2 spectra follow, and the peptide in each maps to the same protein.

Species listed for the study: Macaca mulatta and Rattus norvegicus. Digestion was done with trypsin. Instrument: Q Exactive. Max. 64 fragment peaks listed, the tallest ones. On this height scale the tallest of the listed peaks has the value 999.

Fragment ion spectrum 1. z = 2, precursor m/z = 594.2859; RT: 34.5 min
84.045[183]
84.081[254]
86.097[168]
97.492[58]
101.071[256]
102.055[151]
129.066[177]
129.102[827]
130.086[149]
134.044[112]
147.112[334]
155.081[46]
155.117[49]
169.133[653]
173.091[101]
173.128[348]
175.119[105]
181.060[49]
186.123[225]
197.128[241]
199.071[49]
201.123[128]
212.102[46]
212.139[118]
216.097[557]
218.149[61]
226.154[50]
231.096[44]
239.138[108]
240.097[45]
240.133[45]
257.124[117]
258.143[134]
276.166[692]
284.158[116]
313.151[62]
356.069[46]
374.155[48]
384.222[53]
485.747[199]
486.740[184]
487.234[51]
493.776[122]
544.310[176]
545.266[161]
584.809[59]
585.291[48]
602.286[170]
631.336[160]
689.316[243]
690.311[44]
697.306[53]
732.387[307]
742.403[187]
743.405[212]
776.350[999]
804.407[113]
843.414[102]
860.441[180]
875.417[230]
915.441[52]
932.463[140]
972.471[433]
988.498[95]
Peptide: TNPVSSGPGDTR
Confidence: almost certain
Fragment annotation: y1 = 175.12, b2-NH3 = 199.07, int. GPG = 212.10, b2 = 216.10, y2 = 276.17, int. PVS = 284.16, b3 = 313.15, y10(2+) = 486.74, y5 = 545.27, y6 = 602.29, y7 = 689.32, y8 = 776.35, y9 = 875.42, y10 = 972.47
Probably mixed in: SLQQTSGPATAK, 2+, precursor 594.82. Ions: y1 = 147.11, b2 = 201.12, y2 = 218.15, y6 = 544.31, y7 = 631.34, y8 = 732.39, y9 = 860.44, y10 = 988.50

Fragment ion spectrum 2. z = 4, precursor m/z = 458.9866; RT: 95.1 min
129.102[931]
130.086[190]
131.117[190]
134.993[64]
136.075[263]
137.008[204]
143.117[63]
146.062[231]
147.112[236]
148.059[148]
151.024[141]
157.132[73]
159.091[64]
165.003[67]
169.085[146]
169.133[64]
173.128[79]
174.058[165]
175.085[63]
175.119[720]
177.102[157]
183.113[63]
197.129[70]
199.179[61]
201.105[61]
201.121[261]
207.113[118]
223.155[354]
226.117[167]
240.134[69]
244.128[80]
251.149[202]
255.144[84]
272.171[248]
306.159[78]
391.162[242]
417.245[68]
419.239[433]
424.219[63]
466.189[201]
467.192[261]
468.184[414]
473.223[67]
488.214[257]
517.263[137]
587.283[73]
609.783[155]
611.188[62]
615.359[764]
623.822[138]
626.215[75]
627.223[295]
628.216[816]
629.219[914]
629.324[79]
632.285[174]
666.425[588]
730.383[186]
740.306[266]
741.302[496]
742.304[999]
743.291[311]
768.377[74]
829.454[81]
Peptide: KM[Oxidation]DPVSSDKVDPVFPR
Confidence: almost certain
Fragment annotation: y1 = 175.12, y2-NH3 = 255.14, y2 = 272.17, b3 = 391.16, y3 = 419.24, b4-CH4SO = 424.22, b4 = 488.21, b5 = 587.28, b11(2+) = 609.78, y5 = 615.36, y11(2+) = 623.82, y6 = 730.38, y7 = 829.45

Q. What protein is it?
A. G protein-regulated inducer of neurite outgrowth 1 (GPRIN1, H9FPJ5, Macaca mulatta).

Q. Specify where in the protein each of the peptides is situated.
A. KMDPVSSDKVDPVFPR (240-255), TNPVSSGPGDTR (486-497).

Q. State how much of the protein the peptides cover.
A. The protein has 1013 residues and they cover 28 of them (3%).